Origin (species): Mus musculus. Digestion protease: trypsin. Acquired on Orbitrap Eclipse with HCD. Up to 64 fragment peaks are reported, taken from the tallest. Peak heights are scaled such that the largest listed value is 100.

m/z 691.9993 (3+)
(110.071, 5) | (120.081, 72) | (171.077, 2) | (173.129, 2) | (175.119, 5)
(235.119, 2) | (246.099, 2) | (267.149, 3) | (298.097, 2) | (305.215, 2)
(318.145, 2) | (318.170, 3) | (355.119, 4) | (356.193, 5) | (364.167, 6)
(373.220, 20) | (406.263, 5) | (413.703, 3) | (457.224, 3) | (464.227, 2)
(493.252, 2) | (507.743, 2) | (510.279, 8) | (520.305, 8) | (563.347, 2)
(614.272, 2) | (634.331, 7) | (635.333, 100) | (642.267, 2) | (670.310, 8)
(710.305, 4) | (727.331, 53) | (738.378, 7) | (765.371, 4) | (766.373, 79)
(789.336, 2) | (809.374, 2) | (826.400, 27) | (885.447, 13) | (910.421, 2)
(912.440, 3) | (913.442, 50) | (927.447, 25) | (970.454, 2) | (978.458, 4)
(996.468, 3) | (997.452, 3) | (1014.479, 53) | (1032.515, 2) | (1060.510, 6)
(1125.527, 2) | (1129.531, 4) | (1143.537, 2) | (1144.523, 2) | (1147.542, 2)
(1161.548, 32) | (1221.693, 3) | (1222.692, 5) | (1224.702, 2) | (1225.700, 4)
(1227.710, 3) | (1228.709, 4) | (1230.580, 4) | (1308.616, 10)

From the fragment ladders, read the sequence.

The precursor at m/z 691.9993 with charge 3+ has a neutral mass of 2072.976 Da.

y-ion series, C-terminus onward, starting at 19.018 (water plus a proton):
y1 175.119: +156.101 = R
y3 373.220: +198.101 = maybe P + T; order not shown
y4 510.279: +137.059 = H
y5 670.310: +160.031 = C(+57.02)
y6 727.331: +57.021 = G
y7 826.400: +99.069 = V
y8 927.447: +101.047 = T
y9 1014.479: +87.032 = S
y10 1161.548: +147.069 = F
y11 1308.616: +147.068 = F
Beyond the last y ion, up to the whole peptide (MH+): 765.37 = residues left unassigned

b series, read from the N-terminus, beginning at a proton (1.007):
b1 406.263: +405.256 = T with the terminal +304.21
b2 520.305: +114.042 = N
b3 635.333: +115.028 = D
b4 766.373: +131.040 = M
b5 913.442: +147.069 = F
b6 1060.510: +147.068 = F
b7 1147.542: +87.032 = S

Result: [+304.2071]-TNDMFFSTVGC[+57.0215]H[gap 198.101]R, incomplete where a mass is shown.

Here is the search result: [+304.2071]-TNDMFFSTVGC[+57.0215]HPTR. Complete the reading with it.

The gap of 198.101 is PT, calculated 198.100.
Its calculated mass is 2072.973 Da, and the precursor gives 2072.976.

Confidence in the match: almost certain, 99%
Explained peaks:
* 110.071 = imm(H)
* 120.081 = imm(F)
* 175.119 = y1+
* 235.119 = int(HP)
* 298.097 = int(C[+57.0215]H)
* 305.215 = intact tag
* 355.119 = int(GC[+57.0215]H)
* 356.193 = y3-NH3+
* 364.167 = y6++
* 373.220 = y3+
* 406.263 = b1+
* 413.703 = y7++
* 464.227 = y8++
* 493.252 = y4-NH3+
* 507.743 = y9++
* 510.279 = y4+
* 520.305 = b2+
* 635.333 = b3+
* 670.310 = y5+
* 710.305 = y6-NH3+
* 727.331 = y6+
* 738.378 = a4+
* 766.373 = b4+
* 809.374 = y7-NH3+
* 826.400 = y7+
* 885.447 = a5+
* 910.421 = y8-NH3+
* 913.442 = b5+
* 927.447 = y8+
* 996.468 = y9-H2O+
* 997.452 = y9-NH3+
* 1014.479 = y9+
* 1032.515 = a6+
* 1060.510 = b6+
* 1129.531 = b7-H2O+
* 1143.537 = y10-H2O+
* 1144.523 = y10-NH3+
* 1147.542 = b7+
* 1161.548 = y10+
* 1230.580 = b8-H2O+
* 1308.616 = y11+